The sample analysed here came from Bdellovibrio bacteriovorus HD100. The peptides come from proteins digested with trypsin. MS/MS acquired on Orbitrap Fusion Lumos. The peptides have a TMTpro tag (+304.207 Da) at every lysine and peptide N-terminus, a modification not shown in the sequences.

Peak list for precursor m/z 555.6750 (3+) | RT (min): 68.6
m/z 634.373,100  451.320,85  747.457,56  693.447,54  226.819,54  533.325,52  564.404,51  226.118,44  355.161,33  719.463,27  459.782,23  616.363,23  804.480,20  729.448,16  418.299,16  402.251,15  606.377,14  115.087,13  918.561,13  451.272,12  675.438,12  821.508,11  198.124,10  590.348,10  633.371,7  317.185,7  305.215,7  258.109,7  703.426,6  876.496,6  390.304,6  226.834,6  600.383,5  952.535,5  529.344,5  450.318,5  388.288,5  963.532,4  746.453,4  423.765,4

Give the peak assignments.
451.320 y1 +K, 564.404 y2 +I, 693.447 y3 +E, 821.508 y4 +Q, 918.561 y5 +P, 459.782 y5²⁺, 418.299 b1 +I, 533.325 b2 +D, 634.373 b3 +T, 747.457 b4 +I, 675.438 y3-H2O, 804.480 y4-NH3, 402.251 y4-H2O²⁺, 451.272 y5-NH3²⁺, 616.363 b3-H2O, 729.448 b4-H2O, 390.304 a1, 606.377 a3, 719.463 a4, 198.124 internal PQ-CO, 226.118 internal PQ, 258.109 internal QE, 355.161 internal PQE, 305.215 whole tag

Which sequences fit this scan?
IDTIPQEIK
Reliability: confident

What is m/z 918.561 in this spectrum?
At m/z 918.561 the ion is y5, which denotes the last 5 residues (PQEIK), charge 1+.